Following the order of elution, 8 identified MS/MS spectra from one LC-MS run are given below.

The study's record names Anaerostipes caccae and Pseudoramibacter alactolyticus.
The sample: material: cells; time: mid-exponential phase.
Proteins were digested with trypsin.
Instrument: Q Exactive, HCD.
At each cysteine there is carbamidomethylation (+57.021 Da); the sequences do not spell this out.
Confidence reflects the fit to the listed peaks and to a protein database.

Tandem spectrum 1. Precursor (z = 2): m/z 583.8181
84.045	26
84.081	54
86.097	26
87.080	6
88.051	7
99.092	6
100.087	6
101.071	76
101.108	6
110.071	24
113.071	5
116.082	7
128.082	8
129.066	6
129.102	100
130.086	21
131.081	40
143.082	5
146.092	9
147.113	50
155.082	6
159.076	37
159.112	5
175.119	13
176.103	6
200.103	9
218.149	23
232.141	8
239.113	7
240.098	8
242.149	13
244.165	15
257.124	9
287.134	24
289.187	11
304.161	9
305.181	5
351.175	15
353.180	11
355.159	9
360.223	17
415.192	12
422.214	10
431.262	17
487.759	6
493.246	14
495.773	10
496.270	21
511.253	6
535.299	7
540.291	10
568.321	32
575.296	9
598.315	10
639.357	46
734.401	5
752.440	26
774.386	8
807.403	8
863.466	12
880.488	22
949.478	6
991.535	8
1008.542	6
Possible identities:
1. SAQQLAHAAAAK (confidence 0.99)
Share of listed intensity explained: 77%
Cleavages seen: 10 of 11
Ions assigned:
84.045	26	immonium Q-NH3
84.081	54	immonium K-NH3
86.097	26	immonium L/I
87.080	6	?
88.051	7	?
99.092	6	?
100.087	6	?
101.071	76	immonium Q
101.108	6	immonium K
110.071	24	immonium H
113.071	5	?
116.082	7	?
128.082	8	?
129.066	6	?
129.102	100	y1-H2O
130.086	21	y1-NH3
131.081	40	a2
143.082	5	internal-AA
146.092	9	?
147.113	50	y1
155.082	6	?
159.076	37	b2
159.112	5	?
175.119	13	?
176.103	6	?
200.103	9	internal-AQ
218.149	23	y2
232.141	8	?
239.113	7	?
240.098	8	?
242.149	13	internal-QL
244.165	15	?
257.124	9	internal-QQ
287.134	24	b3
289.187	11	y3
304.161	9	?
305.181	5	?
351.175	15	internal-AHAA
353.180	11	?
355.159	9	?
360.223	17	y4
415.192	12	b4
422.214	10	?
431.262	17	y5
487.759	6	?
493.246	14	?
495.773	10	?
496.270	21	y10-NH3^2
511.253	6	b5-NH3
535.299	7	?
540.291	10	?
568.321	32	y6
575.296	9	prec-NH3^2
598.315	10	?
639.357	46	y7
734.401	5	?
752.440	26	y8
774.386	8	?
807.403	8	b8
863.466	12	y9-NH3
880.488	22	y9
949.478	6	b10
991.535	8	y10-NH3
1008.542	6	y10

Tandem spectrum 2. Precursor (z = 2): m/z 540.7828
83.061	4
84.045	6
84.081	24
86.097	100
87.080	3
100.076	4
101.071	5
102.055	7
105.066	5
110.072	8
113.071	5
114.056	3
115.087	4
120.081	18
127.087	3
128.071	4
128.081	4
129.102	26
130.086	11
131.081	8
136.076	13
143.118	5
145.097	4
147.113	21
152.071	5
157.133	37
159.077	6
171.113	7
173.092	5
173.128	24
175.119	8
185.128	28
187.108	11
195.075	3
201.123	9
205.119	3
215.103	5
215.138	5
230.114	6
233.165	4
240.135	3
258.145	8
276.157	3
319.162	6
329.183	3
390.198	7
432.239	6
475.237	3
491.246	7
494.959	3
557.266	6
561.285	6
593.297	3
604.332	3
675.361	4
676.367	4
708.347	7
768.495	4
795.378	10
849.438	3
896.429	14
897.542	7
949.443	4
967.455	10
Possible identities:
1. IATSFEGVEK (confidence 0.99)
Share of listed intensity explained: 60%
Cleavages seen: 8 of 9
Ions assigned:
83.061	4	?
84.045	6	immonium E-H2O
84.081	24	immonium K-NH3
86.097	100	immonium L/I
87.080	3	?
100.076	4	?
101.071	5	?
102.055	7	immonium E
105.066	5	?
110.072	8	?
113.071	5	?
114.056	3	?
115.087	4	?
120.081	18	immonium F
127.087	3	?
128.071	4	?
128.081	4	?
129.102	26	y1-H2O
130.086	11	y1-NH3
131.081	8	?
136.076	13	?
143.118	5	?
145.097	4	internal-AT-CO
147.113	21	y1
152.071	5	?
157.133	37	a2
159.077	6	?
171.113	7	?
173.092	5	internal-AT
173.128	24	?
175.119	8	?
185.128	28	b2
187.108	11	?
195.075	3	?
201.123	9	?
205.119	3	?
215.103	5	?
215.138	5	?
230.114	6	?
233.165	4	?
240.135	3	?
258.145	8	y2-H2O
276.157	3	y2
319.162	6	?
329.183	3	?
390.198	7	?
432.239	6	y4
475.237	3	y9-H2O^2
491.246	7	?
494.959	3	?
557.266	6	?
561.285	6	y5
593.297	3	?
604.332	3	?
675.361	4	?
676.367	4	?
708.347	7	y6
768.495	4	?
795.378	10	y7
849.438	3	?
896.429	14	y8
897.542	7	?
949.443	4	y9-H2O
967.455	10	y9

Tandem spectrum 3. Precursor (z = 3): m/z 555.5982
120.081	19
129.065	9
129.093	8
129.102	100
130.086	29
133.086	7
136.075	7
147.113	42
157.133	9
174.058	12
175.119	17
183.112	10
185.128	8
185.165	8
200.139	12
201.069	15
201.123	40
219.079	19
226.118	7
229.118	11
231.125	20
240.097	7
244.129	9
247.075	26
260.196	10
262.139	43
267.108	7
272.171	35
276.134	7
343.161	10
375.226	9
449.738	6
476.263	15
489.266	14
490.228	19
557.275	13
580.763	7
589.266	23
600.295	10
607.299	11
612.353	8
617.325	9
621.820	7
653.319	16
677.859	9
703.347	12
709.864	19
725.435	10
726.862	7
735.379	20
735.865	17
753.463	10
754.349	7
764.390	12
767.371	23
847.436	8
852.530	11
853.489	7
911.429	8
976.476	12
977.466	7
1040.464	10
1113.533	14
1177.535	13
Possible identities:
1. MDLKHEM[+15.9949]FQNLDK (confidence 0.99)
Share of listed intensity explained: 55%
Cleavages seen: 12 of 12
Ions assigned:
120.081	19	immonium F
129.065	9	?
129.093	8	?
129.102	100	y1-H2O
130.086	29	y1-NH3
133.086	7	?
136.075	7	?
147.113	42	y1
157.133	9	?
174.058	12	?
175.119	17	?
183.112	10	?
185.128	8	?
185.165	8	?
200.139	12	?
201.069	15	?
201.123	40	?
219.079	19	a2
226.118	7	?
229.118	11	?
231.125	20	?
240.097	7	?
244.129	9	y2-H2O
247.075	26	b2
260.196	10	?
262.139	43	y2
267.108	7	?
272.171	35	?
276.134	7	?
343.161	10	internal-NLD
375.226	9	y3
449.738	6	?
476.263	15	?
489.266	14	y4
490.228	19	?
557.275	13	?
580.763	7	y9-NH3^2
589.266	23	y9^2
600.295	10	y5-NH3
607.299	11	b5-H2O
612.353	8	?
617.325	9	y5
621.820	7	?
653.319	16	y10^2
677.859	9	y11-CH4SO^2
703.347	12	?
709.864	19	y11^2
725.435	10	?
726.862	7	?
735.379	20	?
735.865	17	?
753.463	10	?
754.349	7	b6
764.390	12	y6
767.371	23	y12^2
847.436	8	y7-CH4SO
852.530	11	?
853.489	7	?
911.429	8	y7
976.476	12	y8-CH4SO
977.466	7	?
1040.464	10	y8
1113.533	14	y9-CH4SO
1177.535	13	y9

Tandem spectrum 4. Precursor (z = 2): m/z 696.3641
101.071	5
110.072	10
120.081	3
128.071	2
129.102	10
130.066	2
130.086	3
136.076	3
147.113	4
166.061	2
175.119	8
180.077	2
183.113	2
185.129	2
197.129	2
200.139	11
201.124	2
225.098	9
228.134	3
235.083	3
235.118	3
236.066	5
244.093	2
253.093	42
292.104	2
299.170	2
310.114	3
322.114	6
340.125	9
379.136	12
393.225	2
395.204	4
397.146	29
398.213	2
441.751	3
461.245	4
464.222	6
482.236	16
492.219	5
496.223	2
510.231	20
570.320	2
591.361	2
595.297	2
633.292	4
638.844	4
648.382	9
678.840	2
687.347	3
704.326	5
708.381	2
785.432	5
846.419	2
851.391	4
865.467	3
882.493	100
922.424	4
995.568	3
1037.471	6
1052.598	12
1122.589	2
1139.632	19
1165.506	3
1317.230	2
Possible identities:
1. DHSGIPHGGFVIR (confidence 0.99)
Share of listed intensity explained: 73%
Cleavages seen: 9 of 12
Ions assigned:
101.071	5	?
110.072	10	immonium H
120.081	3	immonium F
128.071	2	?
129.102	10	?
130.066	2	?
130.086	3	?
136.076	3	?
147.113	4	?
166.061	2	?
175.119	8	y1
180.077	2	?
183.113	2	?
185.129	2	?
197.129	2	?
200.139	11	?
201.124	2	?
225.098	9	a2
228.134	3	?
235.083	3	b2-H2O
235.118	3	internal-PH
236.066	5	?
244.093	2	?
253.093	42	b2
292.104	2	?
299.170	2	?
310.114	3	?
322.114	6	b3-H2O
340.125	9	b3
379.136	12	b4-H2O
393.225	2	y7^2
395.204	4	internal-HSGI
397.146	29	b4
398.213	2	?
441.751	3	y8^2
461.245	4	?
464.222	6	?
482.236	16	a5
492.219	5	b5-H2O
496.223	2	?
510.231	20	b5
570.320	2	y11^2
591.361	2	y5
595.297	2	internal-PHGGFV
633.292	4	?
638.844	4	y12^2
648.382	9	y6
678.840	2	?
687.347	3	?
704.326	5	?
708.381	2	?
785.432	5	?
846.419	2	?
851.391	4	?
865.467	3	y8-NH3
882.493	100	y8
922.424	4	?
995.568	3	?
1037.471	6	?
1052.598	12	y10
1122.589	2	?
1139.632	19	y11
1165.506	3	?
1317.230	2	?

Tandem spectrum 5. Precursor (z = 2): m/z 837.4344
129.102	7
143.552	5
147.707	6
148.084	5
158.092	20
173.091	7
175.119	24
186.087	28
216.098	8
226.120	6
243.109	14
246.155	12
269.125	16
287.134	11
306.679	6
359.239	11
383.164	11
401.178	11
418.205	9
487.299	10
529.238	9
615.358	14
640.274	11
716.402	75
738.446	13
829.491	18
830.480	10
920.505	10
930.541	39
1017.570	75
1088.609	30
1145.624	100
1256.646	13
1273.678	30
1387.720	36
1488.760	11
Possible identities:
1. NATNQGASTITQQLAR (confidence 0.99)
Share of listed intensity explained: 89%
Cleavages seen: 14 of 15
Ions assigned:
129.102	7	?
143.552	5	?
147.707	6	?
148.084	5	?
158.092	20	a2
173.091	7	internal-AT
175.119	24	y1
186.087	28	b2
216.098	8	internal-TN
226.120	6	?
243.109	14	internal-NQ
246.155	12	y2
269.125	16	b3-H2O
287.134	11	b3
306.679	6	?
359.239	11	y3
383.164	11	b4-H2O
401.178	11	b4
418.205	9	?
487.299	10	y4
529.238	9	b5
615.358	14	y5
640.274	11	b7-NH3
716.402	75	y6
738.446	13	?
829.491	18	y7
830.480	10	?
920.505	10	?
930.541	39	y8
1017.570	75	y9
1088.609	30	y10
1145.624	100	y11
1256.646	13	y12-NH3
1273.678	30	y12
1387.720	36	y13
1488.760	11	y14

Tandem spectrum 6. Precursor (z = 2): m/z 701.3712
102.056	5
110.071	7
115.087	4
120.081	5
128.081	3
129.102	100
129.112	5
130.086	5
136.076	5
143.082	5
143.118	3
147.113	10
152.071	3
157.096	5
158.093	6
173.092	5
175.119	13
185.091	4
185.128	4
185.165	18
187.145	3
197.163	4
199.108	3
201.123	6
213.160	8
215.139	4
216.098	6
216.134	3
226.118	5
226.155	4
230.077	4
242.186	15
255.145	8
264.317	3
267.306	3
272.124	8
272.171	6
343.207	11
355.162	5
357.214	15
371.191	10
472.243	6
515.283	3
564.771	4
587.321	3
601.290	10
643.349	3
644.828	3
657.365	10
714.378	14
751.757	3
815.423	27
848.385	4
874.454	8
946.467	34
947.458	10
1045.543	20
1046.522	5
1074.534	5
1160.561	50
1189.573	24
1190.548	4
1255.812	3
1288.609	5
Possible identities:
1. LKDVMTLEEAPR (confidence 0.90)
Share of listed intensity explained: 41%
Cleavages seen: 11 of 11
Ions assigned:
102.056	5	immonium E
110.071	7	?
115.087	4	?
120.081	5	?
128.081	3	?
129.102	100	?
129.112	5	immonium R
130.086	5	?
136.076	5	?
143.082	5	?
143.118	3	?
147.113	10	?
152.071	3	?
157.096	5	?
158.093	6	y1-NH3
173.092	5	?
175.119	13	y1
185.091	4	?
185.128	4	?
185.165	18	?
187.145	3	?
197.163	4	?
199.108	3	?
201.123	6	?
213.160	8	?
215.139	4	?
216.098	6	?
216.134	3	?
226.118	5	?
226.155	4	?
230.077	4	?
242.186	15	b2
255.145	8	y2-NH3
264.317	3	?
267.306	3	?
272.124	8	?
272.171	6	y2
343.207	11	y3
355.162	5	?
357.214	15	b3
371.191	10	?
472.243	6	y4
515.283	3	?
564.771	4	?
587.321	3	b5
601.290	10	y5
643.349	3	?
644.828	3	y11^2
657.365	10	?
714.378	14	y6
751.757	3	?
815.423	27	y7
848.385	4	?
874.454	8	?
946.467	34	y8
947.458	10	?
1045.543	20	y9
1046.522	5	?
1074.534	5	?
1160.561	50	y10
1189.573	24	?
1190.548	4	?
1255.812	3	?
1288.609	5	?

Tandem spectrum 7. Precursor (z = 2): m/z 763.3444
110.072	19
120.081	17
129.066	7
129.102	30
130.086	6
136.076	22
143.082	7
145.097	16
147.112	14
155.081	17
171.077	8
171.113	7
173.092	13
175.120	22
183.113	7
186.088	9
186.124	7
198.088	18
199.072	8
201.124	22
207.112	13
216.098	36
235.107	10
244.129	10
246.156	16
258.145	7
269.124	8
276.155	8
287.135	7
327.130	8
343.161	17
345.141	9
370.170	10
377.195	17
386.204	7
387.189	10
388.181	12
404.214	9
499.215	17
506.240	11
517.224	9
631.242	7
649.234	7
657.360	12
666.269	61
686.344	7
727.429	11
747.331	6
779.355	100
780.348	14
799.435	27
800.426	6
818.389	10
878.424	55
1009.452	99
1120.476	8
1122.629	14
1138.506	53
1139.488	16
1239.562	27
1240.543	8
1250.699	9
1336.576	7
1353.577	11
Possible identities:
1. ATNTEMVICEMAR (confidence 0.99)
Share of listed intensity explained: 62%
Cleavages seen: 11 of 12
Ions assigned:
110.072	19	?
120.081	17	?
129.066	7	?
129.102	30	?
130.086	6	?
136.076	22	?
143.082	7	?
145.097	16	a2
147.112	14	?
155.081	17	b2-H2O
171.077	8	?
171.113	7	?
173.092	13	b2
175.120	22	y1
183.113	7	?
186.088	9	?
186.124	7	?
198.088	18	internal-TN-H2O
199.072	8	?
201.124	22	?
207.112	13	?
216.098	36	internal-TN
235.107	10	?
244.129	10	?
246.156	16	y2
258.145	7	?
269.124	8	b3-H2O
276.155	8	?
287.135	7	b3
327.130	8	internal-NTE-H2O
343.161	17	?
345.141	9	internal-NTE
370.170	10	b4-H2O
377.195	17	y3
386.204	7	?
387.189	10	?
388.181	12	b4
404.214	9	?
499.215	17	b5-H2O
506.240	11	y4
517.224	9	b5
631.242	7	b6-NH3
649.234	7	y5-NH3
657.360	12	?
666.269	61	y5
686.344	7	?
727.429	11	?
747.331	6	b7
779.355	100	y6
780.348	14	?
799.435	27	?
800.426	6	?
818.389	10	?
878.424	55	y7
1009.452	99	y8
1120.476	8	y9-H2O
1122.629	14	?
1138.506	53	y9
1139.488	16	?
1239.562	27	y10
1240.543	8	?
1250.699	9	?
1336.576	7	y11-NH3
1353.577	11	y11

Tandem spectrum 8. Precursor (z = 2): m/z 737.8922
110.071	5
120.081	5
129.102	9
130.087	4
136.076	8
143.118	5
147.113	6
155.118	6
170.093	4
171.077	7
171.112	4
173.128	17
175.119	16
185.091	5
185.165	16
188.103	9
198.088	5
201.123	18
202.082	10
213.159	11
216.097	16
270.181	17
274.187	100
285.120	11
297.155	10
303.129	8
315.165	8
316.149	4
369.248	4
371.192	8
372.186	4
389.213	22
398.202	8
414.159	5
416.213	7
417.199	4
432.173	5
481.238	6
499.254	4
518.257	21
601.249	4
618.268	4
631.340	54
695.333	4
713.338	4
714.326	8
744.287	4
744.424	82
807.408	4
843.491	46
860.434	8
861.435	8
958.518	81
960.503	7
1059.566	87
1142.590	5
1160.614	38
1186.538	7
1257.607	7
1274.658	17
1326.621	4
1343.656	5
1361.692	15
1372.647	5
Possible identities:
1. LSNTTDVILEDVR (confidence 0.99)
Share of listed intensity explained: 81%
Cleavages seen: 12 of 12
Ions assigned:
110.071	5	?
120.081	5	?
129.102	9	?
130.087	4	?
136.076	8	?
143.118	5	?
147.113	6	?
155.118	6	?
170.093	4	?
171.077	7	?
171.112	4	?
173.128	17	a2
175.119	16	y1
185.091	5	?
185.165	16	internal-VI-CO
188.103	9	internal-NT-CO
198.088	5	internal-NT-H2O
201.123	18	b2
202.082	10	internal-SN
213.159	11	internal-VI
216.097	16	internal-NT
270.181	17	?
274.187	100	y2
285.120	11	internal-SNT-H2O
297.155	10	b3-H2O
303.129	8	internal-SNT
315.165	8	b3
316.149	4	internal-TDV
369.248	4	?
371.192	8	?
372.186	4	y3-NH3
389.213	22	y3
398.202	8	b4-H2O
414.159	5	?
416.213	7	b4
417.199	4	internal-TTDV
432.173	5	internal-NTTD
481.238	6	?
499.254	4	b5-H2O
518.257	21	y4
601.249	4	?
618.268	4	?
631.340	54	y5
695.333	4	?
713.338	4	b7-H2O
714.326	8	b7-NH3
744.287	4	?
744.424	82	y6
807.408	4	?
843.491	46	y7
860.434	8	?
861.435	8	?
958.518	81	y8
960.503	7	?
1059.566	87	y9
1142.590	5	?
1160.614	38	y10
1186.538	7	?
1257.607	7	?
1274.658	17	y11
1326.621	4	?
1343.656	5	?
1361.692	15	y12
1372.647	5	?